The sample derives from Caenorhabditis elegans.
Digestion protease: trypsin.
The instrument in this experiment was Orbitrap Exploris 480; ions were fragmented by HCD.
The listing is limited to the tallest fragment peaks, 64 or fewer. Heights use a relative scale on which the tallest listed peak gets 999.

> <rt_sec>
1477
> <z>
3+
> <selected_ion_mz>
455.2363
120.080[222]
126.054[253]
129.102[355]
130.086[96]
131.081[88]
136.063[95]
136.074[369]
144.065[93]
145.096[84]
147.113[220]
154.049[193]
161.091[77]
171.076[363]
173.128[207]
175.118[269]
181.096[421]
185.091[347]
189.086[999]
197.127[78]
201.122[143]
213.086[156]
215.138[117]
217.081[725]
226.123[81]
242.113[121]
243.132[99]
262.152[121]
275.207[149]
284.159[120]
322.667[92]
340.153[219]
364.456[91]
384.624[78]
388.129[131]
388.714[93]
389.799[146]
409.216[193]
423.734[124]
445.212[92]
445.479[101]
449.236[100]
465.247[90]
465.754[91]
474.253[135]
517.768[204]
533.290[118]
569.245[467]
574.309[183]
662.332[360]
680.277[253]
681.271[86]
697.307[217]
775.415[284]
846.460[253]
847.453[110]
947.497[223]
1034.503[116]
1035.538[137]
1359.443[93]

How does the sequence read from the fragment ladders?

Neutral mass 1362.687 Da (precursor m/z 455.2363, 3+).

y ladder as read from the C-terminus, with water plus a proton (19.018) as the base:
y1 147.113: +128.095 = K
y2 275.207: +128.094 = K
y4 533.290: +258.083 = a mass that would fit E + E
y5 662.332: +129.042 = E
y6 775.415: +113.083 = L/I
y7 846.460: +71.045 = A
y8 947.497: +101.037 = T
MH+ - last y ion: 416.20 = a gap that this step does not resolve

Together the steps give (416.20 Da)TALE(258.083 Da)KK, with each open stretch written as its mass. I and L are not distinguished.

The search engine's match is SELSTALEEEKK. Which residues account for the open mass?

416.20 = SELS (calculated 416.191)
258.083 = EE (calculated 258.085)
Whole peptide: calculated 1362.688 Da, measured 1362.687.

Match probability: 0.99
Annotation: 147.11 (y1), 275.21 (y2), 533.29 (y4), 662.33 (y5), 775.42 (y6), 846.46 (y7), 423.73 (y7++), 947.50 (y8), 474.25 (y8++), 517.77 (y9++), 574.31 (y10++), 217.08 (b2), 129.10 (y1-H2O), 130.09 (y1-NH3), 322.67 (y5-H2O++), 465.25 (y8-H2O++), 189.09 (a2), 449.24 (prec-H2O+++)